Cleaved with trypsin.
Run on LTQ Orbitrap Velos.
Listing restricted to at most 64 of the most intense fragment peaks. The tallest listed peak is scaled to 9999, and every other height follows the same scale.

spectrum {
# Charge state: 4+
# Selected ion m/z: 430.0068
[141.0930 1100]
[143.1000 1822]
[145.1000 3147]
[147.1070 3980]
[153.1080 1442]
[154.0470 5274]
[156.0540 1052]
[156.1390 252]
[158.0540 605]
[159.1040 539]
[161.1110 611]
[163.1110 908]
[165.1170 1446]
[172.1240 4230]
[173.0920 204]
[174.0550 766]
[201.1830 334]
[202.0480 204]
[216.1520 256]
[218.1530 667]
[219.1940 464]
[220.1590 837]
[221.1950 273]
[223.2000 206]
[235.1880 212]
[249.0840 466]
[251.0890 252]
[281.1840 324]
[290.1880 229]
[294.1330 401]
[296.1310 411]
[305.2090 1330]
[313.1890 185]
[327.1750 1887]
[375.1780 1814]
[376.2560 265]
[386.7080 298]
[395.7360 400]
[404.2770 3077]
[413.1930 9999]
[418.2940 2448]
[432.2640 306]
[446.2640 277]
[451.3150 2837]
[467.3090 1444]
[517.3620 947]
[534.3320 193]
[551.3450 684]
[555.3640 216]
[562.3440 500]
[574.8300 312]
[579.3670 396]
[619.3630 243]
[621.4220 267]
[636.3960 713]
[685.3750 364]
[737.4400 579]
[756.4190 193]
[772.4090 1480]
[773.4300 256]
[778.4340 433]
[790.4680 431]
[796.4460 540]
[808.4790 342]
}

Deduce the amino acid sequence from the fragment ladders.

The 4+ precursor ion, m/z 430.0068, has neutral mass 1715.998 Da.

The y ions, taken from the C-terminus, build up from water plus a proton (19.018):
y1 451.3150: +432.2972 = K(+304.21)
y2 579.3670: +128.0520 = Q
y3 636.3960: +57.0290 = G
y4 737.4400: +101.0440 = T
y5 808.4790: +71.0390 = A
From the end of the y ladder to the whole peptide (MH+): 908.53 = residues left unassigned

Take a proton (1.007) as the start and read the b series from the N-terminus:
b1 404.2770: +403.2697 = V with the terminal +304.21
b2 551.3450: +147.0680 = F
b? 796.4460: +245.1010 = a gap (could be M + N, in either order)

The complement of y 808.4790 lies 113.09 from b 796.4460: L/I

What the steps support is [iTRAQ8plex]-VF[245.1010]LATGQK[iTRAQ8plex]; they leave the rest open. Mass does not tell L from I, so L stands for either.

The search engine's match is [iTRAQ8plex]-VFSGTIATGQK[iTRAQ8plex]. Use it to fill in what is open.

SGT weighs 245.101, for the gap of 245.1010.
The peptide's calculated mass is 1716.003 Da.

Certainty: near certain
Assigned peaks:
451.3150	y1
579.3670	y2
290.1880	y2++
636.3960	y3
737.4400	y4
808.4790	y5
404.2770	b1
551.3450	b2
796.4460	b5
562.3440	y2-NH3
619.3630	y3-NH3
790.4680	y5-H2O
395.7360	y5-H2O++
574.8300	y9-H2O++
778.4340	b5-H2O
305.2090	whole tag